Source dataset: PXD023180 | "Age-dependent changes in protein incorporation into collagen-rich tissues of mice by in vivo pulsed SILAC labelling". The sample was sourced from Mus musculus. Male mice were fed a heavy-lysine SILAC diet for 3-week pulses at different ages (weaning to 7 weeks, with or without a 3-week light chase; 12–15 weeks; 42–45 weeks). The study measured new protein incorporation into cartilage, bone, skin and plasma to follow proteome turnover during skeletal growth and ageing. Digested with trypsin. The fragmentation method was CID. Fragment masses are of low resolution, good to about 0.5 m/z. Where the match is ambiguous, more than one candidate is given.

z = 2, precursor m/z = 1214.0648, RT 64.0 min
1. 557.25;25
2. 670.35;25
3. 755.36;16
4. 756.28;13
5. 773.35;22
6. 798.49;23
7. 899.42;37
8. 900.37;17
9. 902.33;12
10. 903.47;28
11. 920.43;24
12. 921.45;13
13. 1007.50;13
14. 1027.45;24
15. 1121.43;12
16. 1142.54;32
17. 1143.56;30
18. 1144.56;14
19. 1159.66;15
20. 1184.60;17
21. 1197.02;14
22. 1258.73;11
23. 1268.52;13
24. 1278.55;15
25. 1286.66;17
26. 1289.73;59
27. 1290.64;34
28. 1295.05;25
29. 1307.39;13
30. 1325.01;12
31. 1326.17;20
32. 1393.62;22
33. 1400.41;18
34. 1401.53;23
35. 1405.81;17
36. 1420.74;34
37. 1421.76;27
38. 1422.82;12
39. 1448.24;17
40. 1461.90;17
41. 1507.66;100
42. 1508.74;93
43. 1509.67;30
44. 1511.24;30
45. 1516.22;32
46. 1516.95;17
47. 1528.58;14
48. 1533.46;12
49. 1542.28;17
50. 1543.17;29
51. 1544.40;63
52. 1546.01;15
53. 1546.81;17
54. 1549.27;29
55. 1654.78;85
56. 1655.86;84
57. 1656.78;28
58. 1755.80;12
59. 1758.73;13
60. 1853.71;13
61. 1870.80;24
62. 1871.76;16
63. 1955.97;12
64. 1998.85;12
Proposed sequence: AGAEGSSNVFSMFDQTQIQEFK(+6.02), probability 99%
Precursor error: -0.2 ppm | Explained intensity: 58% | Backbone bonds with an ion: 11 of 21 | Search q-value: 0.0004 | Protein: Myosin regulatory light chain 11 (Myl11, P97457) | Protein positions: 10-31 | Measured neutral mass: 2426.115 Da | Residues whose order the peaks leave open: A1-V9, E20-K22
Peak annotations:
mz,ion
557.25,y4
670.35,y5 +I
798.49,y6 +Q
899.42,y7 +T
1027.45,y8 +Q
1142.54,y9 +D
1289.73,y10 +F
1420.74,y11 +M
1507.66,y12 +S
1654.78,y13 +F
773.35,b9
920.43,b10 +F
1007.50,b11 +S
1400.41,b14 +MFD
1528.58,b15 +Q
1870.80,b18 +TQI
1998.85,b19 +Q
755.36,b9-H2O
902.33,b10-H2O
903.47,b10-NH3
1121.43,b12-NH3
1268.52,b13-NH3
1853.71,b18-NH3
900.37,y7 M+1
921.45,b10 M+1
1290.64,y10 M+1
1421.76,y11 M+1
1508.74,y12 M+1
1655.86,y13 M+1
1871.76,b18 M+1